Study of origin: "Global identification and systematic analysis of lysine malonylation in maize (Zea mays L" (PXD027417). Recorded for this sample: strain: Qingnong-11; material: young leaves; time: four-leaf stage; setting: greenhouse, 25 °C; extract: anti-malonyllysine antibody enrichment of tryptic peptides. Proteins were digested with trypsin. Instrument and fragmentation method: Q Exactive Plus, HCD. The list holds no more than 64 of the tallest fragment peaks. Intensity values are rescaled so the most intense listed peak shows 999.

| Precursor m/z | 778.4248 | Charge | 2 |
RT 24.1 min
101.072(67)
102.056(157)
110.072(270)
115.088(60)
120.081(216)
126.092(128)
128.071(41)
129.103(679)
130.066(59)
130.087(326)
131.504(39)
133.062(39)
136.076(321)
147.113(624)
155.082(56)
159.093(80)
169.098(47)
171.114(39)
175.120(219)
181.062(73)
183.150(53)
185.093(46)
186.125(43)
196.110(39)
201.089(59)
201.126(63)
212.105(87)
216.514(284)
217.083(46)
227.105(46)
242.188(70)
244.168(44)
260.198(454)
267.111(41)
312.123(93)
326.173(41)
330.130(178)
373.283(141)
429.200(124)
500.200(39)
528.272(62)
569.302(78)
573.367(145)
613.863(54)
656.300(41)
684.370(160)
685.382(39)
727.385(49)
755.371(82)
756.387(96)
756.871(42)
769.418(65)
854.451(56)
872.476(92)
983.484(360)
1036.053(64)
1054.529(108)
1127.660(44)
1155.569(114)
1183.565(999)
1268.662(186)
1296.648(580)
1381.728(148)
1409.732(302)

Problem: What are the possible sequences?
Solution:
  (ac)-ASEVVRPSDAELLK (0.99)

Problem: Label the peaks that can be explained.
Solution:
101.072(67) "unassigned"
102.056(157) "E immonium"
110.072(270) "unassigned"
115.088(60) "unassigned"
120.081(216) "unassigned"
126.092(128) "unassigned"
128.071(41) "unassigned"
129.103(679) "y1-H2O"
130.066(59) "unassigned"
130.087(326) "y1-NH3"
131.504(39) "unassigned"
133.062(39) "unassigned"
136.076(321) "unassigned"
147.113(624) "y1"
155.082(56) "unassigned"
159.093(80) "unassigned"
169.098(47) "unassigned"
171.114(39) "unassigned"
175.120(219) "unassigned"
181.062(73) "unassigned"
183.150(53) "unassigned"
185.093(46) "int(PS)"
186.125(43) "unassigned"
196.110(39) "unassigned"
201.089(59) "b2"
201.126(63) "unassigned"
212.105(87) "unassigned"
216.514(284) "unassigned"
217.083(46) "int(SE)"
227.105(46) "unassigned"
242.188(70) "y2-H2O"
244.168(44) "unassigned"
260.198(454) "y2"
267.111(41) "unassigned"
312.123(93) "b3-H2O"
326.173(41) "unassigned"
330.130(178) "b3"
373.283(141) "y3"
429.200(124) "b4"
500.200(39) "int(PSDAE)"
528.272(62) "b5"
569.302(78) "unassigned"
573.367(145) "y5"
613.863(54) "y11 2+"
656.300(41) "unassigned"
684.370(160) "b6"
685.382(39) "b6 M+1"
727.385(49) "unassigned"
755.371(82) "unassigned"
756.387(96) "unassigned"
756.871(42) "unassigned"
769.418(65) "precursor-H2O 2+"
854.451(56) "unassigned"
872.476(92) "y8"
983.484(360) "b9"
1036.053(64) "unassigned"
1054.529(108) "b10"
1127.660(44) "unassigned"
1155.569(114) "a11"
1183.565(999) "b11"
1268.662(186) "a12"
1296.648(580) "b12"
1381.728(148) "a13"
1409.732(302) "b13"

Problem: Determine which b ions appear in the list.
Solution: b2, b3, b4, b5, b6, b9, b10, b11, b12 and b13.